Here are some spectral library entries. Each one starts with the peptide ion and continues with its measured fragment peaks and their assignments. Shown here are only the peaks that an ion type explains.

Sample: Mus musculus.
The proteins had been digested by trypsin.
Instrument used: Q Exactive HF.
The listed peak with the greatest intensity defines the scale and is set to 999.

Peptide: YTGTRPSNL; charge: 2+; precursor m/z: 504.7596
70.066	57	immonium P
74.061	21	immonium T
86.097	173	immonium L/I
132.102	41	y1
136.076	999	immonium Y
202.085	25	int(SN)
237.123	285	a2
247.108	22	b2-H2O
265.118	102	b2
315.178	22	int(GTR)
430.231	33	y4
579.290	27	b5
586.331	17	y5
687.370	30	y6
726.382	18	y7-H2O
727.374	26	y7-NH3
744.399	423	y7
827.432	18	y8-H2O
845.445	179	y8
877.411	27	b8
Certainty: firm, 99%